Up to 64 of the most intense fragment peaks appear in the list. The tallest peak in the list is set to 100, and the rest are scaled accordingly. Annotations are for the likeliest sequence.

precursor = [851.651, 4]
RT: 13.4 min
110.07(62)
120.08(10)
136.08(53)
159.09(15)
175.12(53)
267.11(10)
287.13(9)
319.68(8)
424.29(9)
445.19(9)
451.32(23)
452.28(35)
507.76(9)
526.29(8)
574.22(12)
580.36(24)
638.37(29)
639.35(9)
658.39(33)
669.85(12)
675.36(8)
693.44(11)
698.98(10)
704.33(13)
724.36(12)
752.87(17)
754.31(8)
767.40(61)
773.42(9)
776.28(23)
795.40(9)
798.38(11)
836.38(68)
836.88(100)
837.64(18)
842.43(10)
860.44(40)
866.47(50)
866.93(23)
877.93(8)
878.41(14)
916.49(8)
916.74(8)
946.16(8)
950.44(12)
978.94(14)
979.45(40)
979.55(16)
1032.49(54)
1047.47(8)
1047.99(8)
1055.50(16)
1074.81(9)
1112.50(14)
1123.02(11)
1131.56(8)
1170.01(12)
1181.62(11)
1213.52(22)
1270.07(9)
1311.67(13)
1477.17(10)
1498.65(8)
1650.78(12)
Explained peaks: y1 at 175.12, y5 at 658.39, y6 at 773.42, y7 at 860.44, y9 at 1032.49, y10 at 1131.56, y17 2+ at 950.44, y18 2+ at 978.94, y19 2+ at 1047.47, b1 at 452.28, b2 at 638.37, b3 at 767.40, b4 at 866.47, b5 at 979.55, b7 at 1181.62, b9 2+ at 724.36, b10 2+ at 752.87, b12 2+ at 877.93, b16 2+ at 1055.50, y2-NH3 at 287.13, y7-H2O at 842.43, a1 at 424.29, int EH at 267.11, imm(H) at 110.07, imm(F) at 120.08, imm(Y) at 136.08, imm(W) at 159.09
Match: [TMTpro]-FWEVISDEHGIDPSGNYVGDSDLQLER + a sodium ion in place of a proton (+21.982 Da) (site open)
Posterior probability: 90%
Protein's organism: Homo sapiens

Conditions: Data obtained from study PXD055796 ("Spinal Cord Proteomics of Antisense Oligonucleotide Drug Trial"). This one is from Homo sapiens. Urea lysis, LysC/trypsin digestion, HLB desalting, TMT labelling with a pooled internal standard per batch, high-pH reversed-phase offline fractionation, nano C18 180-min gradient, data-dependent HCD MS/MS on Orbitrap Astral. Experimental condition: run type: fraction series; material: spinal cord tissue; extract: high-pH reversed-phase peptide fraction; fraction: 60. The peptides result from digestion with trypsin. Instrument used: Orbitrap Astral. Fragmentation used: HCD.